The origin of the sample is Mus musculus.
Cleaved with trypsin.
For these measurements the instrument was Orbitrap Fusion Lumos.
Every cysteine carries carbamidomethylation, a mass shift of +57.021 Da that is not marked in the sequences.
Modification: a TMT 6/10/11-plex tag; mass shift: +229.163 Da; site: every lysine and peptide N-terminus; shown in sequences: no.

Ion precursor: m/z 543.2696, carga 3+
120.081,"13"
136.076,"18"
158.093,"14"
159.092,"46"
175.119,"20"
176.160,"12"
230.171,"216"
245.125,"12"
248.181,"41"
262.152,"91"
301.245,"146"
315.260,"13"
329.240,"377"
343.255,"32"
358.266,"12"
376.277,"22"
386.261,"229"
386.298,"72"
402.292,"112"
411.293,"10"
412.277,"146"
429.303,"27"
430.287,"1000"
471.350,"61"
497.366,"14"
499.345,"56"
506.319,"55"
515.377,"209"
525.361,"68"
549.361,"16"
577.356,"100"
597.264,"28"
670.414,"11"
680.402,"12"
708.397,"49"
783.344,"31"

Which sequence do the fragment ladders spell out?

Precursor record: m/z 543.2696 | charge 3+ | neutral mass 1626.787 Da.

y ladder as read from the C-terminus, with water plus a proton (19.018) as the base:
y1 175.119: +156.101 = R
y2 262.152: +87.033 = S
y(n) 597.264: +335.112 = residues not identified by this step
y(n) 783.344: +186.080 = W
Going from the last y ion to the whole peptide (MH+): 844.45 = residues not identified by this step

b-ion ladder, read starting at the N-terminus, from a single proton (1.007):
b1 343.255: +342.248 = L/I with the terminal +229.16
b2 506.319: +163.064 = Y
b3 577.356: +71.037 = A
b4 708.397: +131.041 = M

Across the two ladders, b 708.397 to the complement of y 783.344: 137.06 = H

The steps fix LYAMHW[335.112]SR, where a mass stands for residues that they leave open. Read L as L or I.

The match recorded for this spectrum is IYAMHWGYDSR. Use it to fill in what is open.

The gap of 335.112 is GYD, calculated 335.112.
Calculated mass 1626.782 Da; observed 1626.787 Da.

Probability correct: 0.99
Ions assigned: 175.119 y1 | 262.152 y2 | 597.264 y5 | 783.344 y6 | 343.255 b1 | 506.319 b2 | 577.356 b3 | 708.397 b4 | 158.093 y1-NH3 | 245.125 y2-NH3 | 315.260 a1 | 549.361 a3 | 680.402 a4 | 136.076 imm(Y) | 159.092 imm(W) | 230.171 intact tag